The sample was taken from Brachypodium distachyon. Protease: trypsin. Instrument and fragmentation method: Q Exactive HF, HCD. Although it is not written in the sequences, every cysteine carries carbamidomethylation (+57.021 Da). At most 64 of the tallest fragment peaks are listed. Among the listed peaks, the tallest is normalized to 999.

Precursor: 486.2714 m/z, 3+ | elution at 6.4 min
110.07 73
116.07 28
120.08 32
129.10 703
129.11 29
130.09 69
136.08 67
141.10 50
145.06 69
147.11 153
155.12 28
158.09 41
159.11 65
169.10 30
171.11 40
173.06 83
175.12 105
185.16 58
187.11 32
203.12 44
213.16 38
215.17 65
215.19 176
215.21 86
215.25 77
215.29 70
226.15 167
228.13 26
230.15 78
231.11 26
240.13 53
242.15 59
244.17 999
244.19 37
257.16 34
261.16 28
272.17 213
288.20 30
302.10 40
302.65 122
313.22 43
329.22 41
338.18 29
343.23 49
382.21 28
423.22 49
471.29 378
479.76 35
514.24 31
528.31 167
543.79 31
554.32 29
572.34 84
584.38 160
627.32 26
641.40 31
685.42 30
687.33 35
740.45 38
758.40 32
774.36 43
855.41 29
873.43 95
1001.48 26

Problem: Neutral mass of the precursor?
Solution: Computed: 1455.792 Da. Method: (m/z − 1.00728) × 3.

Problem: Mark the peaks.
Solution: 244.17 y2 | 129.10 y1-H2O | 471.29 y5 | 226.15 y2-H2O | 584.38 y6 | 147.11 y1 | 873.43 b8 | 173.06 b2 | 145.06 a2 | 130.09 y1-NH3 | 242.15 int(IGA) | 343.23 y3 | 774.36 b7 | 302.10 b3 | 687.33 b6 | 855.41 b8-H2O | 228.13 int(GAV)

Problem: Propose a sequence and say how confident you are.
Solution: DGEKKESVIGAVPK
Certainty: firm, 99%

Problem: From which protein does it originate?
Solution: Thioredoxin domain-containing protein (LOC100844323, I1ITT3), residues 155 to 168.

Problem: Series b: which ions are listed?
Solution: b2, b3, b6, b7 and b8.

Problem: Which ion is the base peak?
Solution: The peak at m/z 244.17 is y2: the last 2 residues (PK), charge 1+.

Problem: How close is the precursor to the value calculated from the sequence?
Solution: The calculated value is m/z 486.2717, and the resulting error is -0.6 ppm.